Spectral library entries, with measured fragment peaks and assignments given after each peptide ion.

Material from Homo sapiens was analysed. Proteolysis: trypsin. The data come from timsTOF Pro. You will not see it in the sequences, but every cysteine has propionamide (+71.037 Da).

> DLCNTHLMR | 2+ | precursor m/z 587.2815
201.1259 31 a(2)
306.1639 201 y(2)
382.1910 31 int(HLM)
390.1422 66 int(CNT)
403.1656 97 b(3)
412.1826 33
413.2047 54
419.2458 195 y(3)
425.7072 28
429.2266 27
456.2057 43
464.7086 147 y(7)-NH3 2+
466.2397 28 int(NTHL)
519.2398 29
521.2513 46 y(8)-NH3 2+
529.7656 142 y(8) 2+
534.7603 66
536.2512 36
539.2817 33 y(4)-NH3
556.2294 31
556.3043 316 y(4)
558.3002 40
564.7427 25
576.2978 25
577.2933 40
577.7853 33
578.2547 40
578.2776 43 precursor-H2O 2+
578.7712 127 precursor-NH3 2+
613.3247 35
623.2631 27
639.3478 26 y(5)-H2O
640.3290 27 y(5)-NH3
657.3505 334 y(5)
710.2888 35
714.3638 46
715.2816 75
737.3059 28 b(6)-H2O
737.3394 82
753.3846 36 y(6)-H2O
754.3655 164 y(6)-NH3
755.3096 34 b(6)
771.3688 138
771.3913 679 y(6)
779.3596 38
782.3611 66
807.3597 47
814.4194 42
825.4087 42
841.4106 36
846.4997 25
868.3952 86 b(7)
884.4034 32
886.4104 26
928.4128 72 y(7)-NH3
928.4395 25
929.4140 221
931.4249 44
945.4388 999 y(7)
955.4123 30
1059.5220 86
1157.5339 140
1172.6257 139
1173.5576 374 precursor
Match confidence: firm, 99%

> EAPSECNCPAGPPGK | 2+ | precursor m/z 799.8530
292.1660 16
301.1898 29 y(3)
314.1367 39 int(PSE)
398.2465 58 y(4)
437.2533 17
452.2231 17
455.2627 145 y(5)
478.1949 29
488.1853 44 int(PSEC)
496.2062 19 b(5)-H2O
497.2024 18
514.2147 34 b(5)
525.2631 16
537.2043 18
543.2413 39 y(10) 2+
546.7260 17
573.2684 17
591.1357 20
623.3525 211 y(7)
629.2259 17
635.2494 15
653.1826 18
654.2319 25
663.2212 22
671.2433 16
672.3443 40
676.7770 17
692.5626 18
703.2430 18
718.8310 16
721.1592 15
721.6405 18
726.8183 16 y(14)-NH3 2+
745.2150 15
746.2924 20
746.7176 16
749.2833 29
755.2941 18
759.2416 24
776.2625 27
785.4146 22
797.4010 75 y(8)
801.4818 22
814.2820 17
844.3153 16
911.4473 53 y(9)
911.4769 29
912.4320 48
931.4025 15
941.3290 21
944.3464 30
958.3356 63 b(8)-H2O
960.3260 19
977.3521 32
1001.3856 22
1085.4841 118 y(10)
1144.4368 19 b(10)
1183.4363 18 b(11)-H2O
1214.5353 34 y(11)
1302.5530 17
1398.6189 999 y(13)
1469.6562 94 y(14)
1580.6775 75
1598.6874 185
Match confidence: firm, 99%

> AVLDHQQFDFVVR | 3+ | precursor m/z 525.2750
291.1218 90
320.6025 88
329.1498 91
333.6887 85
352.0060 87
355.4828 98
365.1229 111
366.1749 88 int(LDH)
395.1765 107
417.4714 90
437.2541 171
441.7184 87
445.2074 87
470.9108 114
473.2811 118
473.7737 97
479.2278 90
494.2324 134 int(LDHQ)
520.3240 265 y(4)
549.2440 87
557.1806 92
558.4094 111
563.7524 104
565.0707 111
565.2239 176
569.3058 98
570.7856 127
588.3060 162 y(9) 2+
605.2977 141
622.2983 87
623.3009 131
629.3047 94
632.2578 96
635.3517 760 y(5)
637.2676 88
639.3168 95
645.8208 393 y(10) 2+
647.3323 999
648.8381 177
652.3333 162
656.2787 125
660.3767 244
669.3555 136
693.3533 232 y(11)-H2O 2+
693.8456 155 y(11)-NH3 2+
694.3450 200 y(11)-NH3 2+ isotope
722.3692 98
751.8967 150 y(12) 2+
752.3956 360
768.4396 98
774.4584 263
782.4194 662 y(6)
792.3989 200 b(7)
810.3924 381
874.4995 158
884.3900 164
893.4466 90 y(7)-NH3
910.4759 518 y(7)
1003.4901 166
1038.5347 537 y(8)
1062.5798 132
1147.6053 226
1175.6108 137 y(9)
1403.7125 859 y(11)
Match confidence: firm, 99%

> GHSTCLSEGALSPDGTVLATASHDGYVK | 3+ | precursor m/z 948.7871
328.1853 72
427.2562 39
468.2217 34
485.2375 54
598.7844 45
609.3265 80
647.3040 33 b(13)-H2O 2+
670.2983 71 b(6)
674.8132 37
702.3624 38
722.4069 44
740.4146 72
802.4139 46
805.3781 72 y(7)
855.3797 73
868.4772 108
876.4091 96 y(8)
886.3803 38 b(8)
930.4502 36
950.4850 43
977.4708 175 y(9)
988.4962 33
1006.4951 33
1013.4301 33
1014.4341 55 b(10)
1020.4785 33 b(21) 2+
1027.5179 278
1048.5007 130 y(10)
1093.4897 65
1127.5255 49 b(11)
1128.5089 47
1144.5612 35 y(23) 2+
1155.5792 44
1161.5920 90 y(11)
1214.5488 81 b(12)
1268.6519 77
1465.6075 46
1475.6779 45
1559.7474 47
1565.6771 48
1584.6987 36 b(16)
1618.8262 50
1630.8074 121 y(16)
1655.7977 46
1664.9189 154
1717.8540 67 y(17)
1829.8052 41
1829.9196 54
1866.8965 48
1876.9269 57
1894.6968 97
1894.7727 44
1894.8302 151
1898.0659 44
1898.9108 272
1900.8163 120
2175.0662 54 y(22)
2438.1150 34
2462.2173 50 y(24)
2599.1775 37 b(26)
2651.2920 60
2825.3381 129
2830.3254 35
2843.3528 999
Match confidence: firm, 99%

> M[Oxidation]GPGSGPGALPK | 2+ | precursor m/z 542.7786
244.1671 139 y(2)
284.1975 56
325.1507 69
331.1430 67
346.2108 59
357.2522 151 y(3)
396.2252 107
459.1943 45
465.2509 47
496.2495 47
506.2367 56
524.2461 105
535.7590 175
545.3083 55
582.3584 107 y(6)
603.3101 196
610.3380 57
614.3117 46
616.3441 133
619.3233 70
620.3146 106
637.3303 217
639.3834 309 y(7)
647.3019 58
654.3870 48
664.3044 75 b(9)-CH4SO
664.3105 47
665.3129 104
670.3685 53
675.3234 67
676.3456 65
685.3333 288
686.3552 96
687.3811 98
695.3536 74
704.3557 409
710.2828 78
726.4136 347 y(8)
731.4315 48
754.4094 69
769.4351 51
777.3874 68 b(10)-CH4SO
778.3901 149
783.4367 331 y(9)
784.4575 52
798.4140 115
803.4270 230
818.4107 176
823.3757 86 b(10)-H2O
832.4238 141
874.4615 650
880.4900 999 y(10)
907.4454 60
929.4678 45
937.5107 374 y(11)
947.4377 63
947.5019 146
951.4188 47
973.5332 72
988.5464 60
1020.5552 374
1066.5330 139
1067.5120 114
1084.5343 228
Match confidence: firm, 99%